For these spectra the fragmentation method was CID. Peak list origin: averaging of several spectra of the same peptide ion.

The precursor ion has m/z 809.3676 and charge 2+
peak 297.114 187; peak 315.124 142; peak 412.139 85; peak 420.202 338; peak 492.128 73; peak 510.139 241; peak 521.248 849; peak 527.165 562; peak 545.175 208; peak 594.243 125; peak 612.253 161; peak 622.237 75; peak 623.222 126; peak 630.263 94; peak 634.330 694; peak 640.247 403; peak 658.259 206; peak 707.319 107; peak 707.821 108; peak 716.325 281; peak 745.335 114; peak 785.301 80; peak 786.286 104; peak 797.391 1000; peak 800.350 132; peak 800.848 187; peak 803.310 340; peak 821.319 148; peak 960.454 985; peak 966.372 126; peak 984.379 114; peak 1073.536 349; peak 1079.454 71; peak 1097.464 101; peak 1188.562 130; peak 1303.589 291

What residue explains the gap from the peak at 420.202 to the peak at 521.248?
Gap: 101.046 | Match: threonine (T) | Residue mass: 101.048

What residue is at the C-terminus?
Lysine, i.e. K.

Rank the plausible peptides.
EGQN[Deamidated]DIYYITGESK (99%)

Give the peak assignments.
ion	m/z
b_3-H2O	297.11
b_3	315.12
b_4-H2O	412.14
y_4	420.20
y_5	521.25
b_5-H2O	527.17
b_5	545.18
a_6	630.26
y_6	634.33
b_6-H2O	640.25
b_6	658.26
y_12-H2O(2+)	707.32
y_12-H2O(2+) M+1	707.82
y_12(2+)	716.33
y_7	797.39
precursor-H2O(2+)	800.35
precursor-NH3(2+)	800.85
b_7-H2O	803.31
b_7	821.32
y_8	960.45
b_8-H2O	966.37
b_8	984.38
y_9	1073.54
b_9-H2O	1079.45
b_9	1097.46
y_10	1188.56
y_11	1303.59

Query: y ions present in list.
y4, y5, y6, y7, y8, y9, y10, y11 and y12.

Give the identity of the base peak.
The ion y_7 accounts for m/z 797.391: the last 7 residues (YITGESK), charge 1+.